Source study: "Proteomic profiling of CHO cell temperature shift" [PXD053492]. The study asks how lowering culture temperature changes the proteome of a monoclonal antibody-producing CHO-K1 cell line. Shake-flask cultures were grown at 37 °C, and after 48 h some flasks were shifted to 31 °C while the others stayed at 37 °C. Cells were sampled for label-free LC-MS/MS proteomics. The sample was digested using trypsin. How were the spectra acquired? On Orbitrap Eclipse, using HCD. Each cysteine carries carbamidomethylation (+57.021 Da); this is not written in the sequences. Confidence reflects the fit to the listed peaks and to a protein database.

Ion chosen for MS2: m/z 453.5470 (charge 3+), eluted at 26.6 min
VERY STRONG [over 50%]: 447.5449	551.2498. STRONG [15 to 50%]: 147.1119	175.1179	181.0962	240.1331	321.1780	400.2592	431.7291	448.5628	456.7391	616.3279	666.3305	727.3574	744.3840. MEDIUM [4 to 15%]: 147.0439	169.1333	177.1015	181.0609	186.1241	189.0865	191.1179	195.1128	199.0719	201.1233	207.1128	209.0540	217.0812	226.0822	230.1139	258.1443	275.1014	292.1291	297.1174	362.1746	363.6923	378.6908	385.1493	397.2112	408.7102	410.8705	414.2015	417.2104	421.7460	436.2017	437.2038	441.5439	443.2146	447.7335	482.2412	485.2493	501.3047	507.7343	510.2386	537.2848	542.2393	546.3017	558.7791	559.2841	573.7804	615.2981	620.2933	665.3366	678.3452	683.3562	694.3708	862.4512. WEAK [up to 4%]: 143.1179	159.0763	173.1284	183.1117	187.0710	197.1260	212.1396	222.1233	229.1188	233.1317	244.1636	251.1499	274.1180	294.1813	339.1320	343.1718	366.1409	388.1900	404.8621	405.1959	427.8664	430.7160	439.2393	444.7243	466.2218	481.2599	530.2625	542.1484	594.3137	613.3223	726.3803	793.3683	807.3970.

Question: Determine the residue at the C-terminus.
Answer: Residue: arginine (R).

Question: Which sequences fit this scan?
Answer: EKSEEDRYFR
Match confidence: very strong

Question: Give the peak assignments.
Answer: 551.2498 y8++; 447.5449 prec-H2O+++; 175.1179 y1; 321.1780 y4++; 240.1331 b2-H2O; 542.2393 y8-H2O++; 443.2146 y6++; 378.6908 y5++; 507.7343 y7++; 615.2981 y9++; 485.2493 y3; 258.1443 b2

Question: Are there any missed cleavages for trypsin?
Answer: 2 found, after K2 and R7.

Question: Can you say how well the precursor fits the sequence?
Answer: From the calculated m/z, 453.5494, an error of -5.2 ppm follows.

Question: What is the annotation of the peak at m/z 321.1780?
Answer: What appears at m/z 321.1780 is y4++, namely the last 4 residues (RYFR), charge 2+.